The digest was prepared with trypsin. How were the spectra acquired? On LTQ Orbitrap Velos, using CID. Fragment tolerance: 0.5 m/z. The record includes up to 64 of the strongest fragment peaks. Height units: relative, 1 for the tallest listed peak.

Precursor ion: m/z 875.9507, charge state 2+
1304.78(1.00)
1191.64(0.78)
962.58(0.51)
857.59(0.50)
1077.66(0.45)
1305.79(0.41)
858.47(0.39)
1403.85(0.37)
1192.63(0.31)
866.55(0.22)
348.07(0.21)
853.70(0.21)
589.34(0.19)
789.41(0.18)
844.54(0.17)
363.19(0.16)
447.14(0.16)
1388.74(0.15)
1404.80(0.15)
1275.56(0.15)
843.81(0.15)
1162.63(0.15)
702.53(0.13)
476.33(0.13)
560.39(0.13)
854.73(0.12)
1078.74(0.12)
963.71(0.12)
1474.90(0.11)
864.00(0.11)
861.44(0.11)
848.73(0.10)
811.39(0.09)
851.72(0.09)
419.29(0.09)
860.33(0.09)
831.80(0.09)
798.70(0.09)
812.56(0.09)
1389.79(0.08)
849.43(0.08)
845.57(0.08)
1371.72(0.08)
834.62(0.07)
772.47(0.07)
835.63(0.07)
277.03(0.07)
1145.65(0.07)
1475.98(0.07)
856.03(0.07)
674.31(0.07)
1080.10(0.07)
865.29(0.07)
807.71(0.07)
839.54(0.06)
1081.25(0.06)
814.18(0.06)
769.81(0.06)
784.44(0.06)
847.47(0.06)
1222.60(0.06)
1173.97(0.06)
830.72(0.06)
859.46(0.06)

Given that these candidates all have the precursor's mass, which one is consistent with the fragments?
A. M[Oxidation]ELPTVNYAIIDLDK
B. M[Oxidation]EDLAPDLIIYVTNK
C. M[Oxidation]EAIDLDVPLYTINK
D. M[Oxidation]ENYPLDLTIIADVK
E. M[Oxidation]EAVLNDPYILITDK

Chosen: E (M[Oxidation]EAVLNDPYILITDK).

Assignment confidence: 0.99
Assigned peaks:
y3	363.19
y4	476.33
y5	589.34
y6	702.53
y8	962.58
y9	1077.66
y10	1191.64
y11	1304.78
y12	1403.85
y13	1474.90
b2	277.03
b3	348.07
b4	447.14
b5	560.39
b6	674.31
b7	789.41
b10	1162.63
b11	1275.56
b12	1388.74
y7-H2O	847.47
b7-NH3	772.47
b10-NH3	1145.65
b12-NH3	1371.72
a4	419.29
y8 M+1	963.71
y9 M+1	1078.74
y10 M+1	1192.63
y11 M+1	1305.79
b12 M+1	1389.79
y12 M+1	1404.80
y13 M+1	1475.98